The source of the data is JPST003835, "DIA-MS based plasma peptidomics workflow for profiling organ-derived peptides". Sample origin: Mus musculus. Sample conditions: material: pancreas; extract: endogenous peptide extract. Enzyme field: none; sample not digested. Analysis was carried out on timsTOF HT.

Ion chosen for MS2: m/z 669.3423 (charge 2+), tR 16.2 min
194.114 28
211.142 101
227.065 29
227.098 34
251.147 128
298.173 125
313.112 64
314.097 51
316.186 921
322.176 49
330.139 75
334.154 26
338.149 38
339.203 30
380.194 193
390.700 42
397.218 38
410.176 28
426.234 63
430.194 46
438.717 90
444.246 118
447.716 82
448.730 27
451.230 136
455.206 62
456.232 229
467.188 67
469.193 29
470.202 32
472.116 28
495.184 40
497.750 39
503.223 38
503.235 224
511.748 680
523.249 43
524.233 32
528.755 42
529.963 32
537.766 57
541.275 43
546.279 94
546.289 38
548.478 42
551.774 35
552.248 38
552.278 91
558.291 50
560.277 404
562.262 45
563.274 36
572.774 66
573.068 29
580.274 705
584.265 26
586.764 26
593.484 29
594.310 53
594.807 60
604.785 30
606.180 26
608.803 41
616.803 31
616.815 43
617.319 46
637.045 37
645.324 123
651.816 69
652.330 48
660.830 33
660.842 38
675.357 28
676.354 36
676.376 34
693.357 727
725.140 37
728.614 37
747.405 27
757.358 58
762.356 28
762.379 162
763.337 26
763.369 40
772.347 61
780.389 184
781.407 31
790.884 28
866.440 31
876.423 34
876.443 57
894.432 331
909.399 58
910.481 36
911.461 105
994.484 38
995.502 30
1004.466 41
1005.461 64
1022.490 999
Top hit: IHEAEISNQPLS
Reliability: firm, 99%
Precursor mass error: +5.8 ppm | Explained intensity: 72% | Backbone bonds with an ion: 10 of 11 | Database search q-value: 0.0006 | Protein match: CUB and zona pellucida-like domain-containing protein 1 (Cuzd1, P70412) | Position in protein: 556-567 | Organism: Mus musculus | Measured neutral mass: 1336.670 Da
Assignments: 1022.490 b9 | 316.186 y3 | 693.357 b6 | 580.274 b5 | 511.748 b9(2+) | 560.277 b10(2+) | 894.432 b8 | 503.235 b9-17(2+) | 380.194 b3 | 780.389 b7 | 762.379 b7-18 | 451.230 b4 | 251.147 b2 | 298.173 y3-18 | 645.324 y6 | 444.246 y4 | 211.142 PL internal | 552.278 a5 | 438.717 b8-18(2+) | 447.716 b8(2+) | 330.139 SNQ internal | 467.188 HEAE internal | 1005.461 b9-17 | 426.234 y4-18 | 558.291 y5 | 617.319 b11(2+) isotope | 562.262 b5-18 | 616.815 b11(2+) | 390.700 b7(2+) | 1004.466 b9-18 | 876.423 b8-18 | 660.830 parent-17(2+) | 866.440 a8 | 339.203 QPL internal | 675.357 b6-18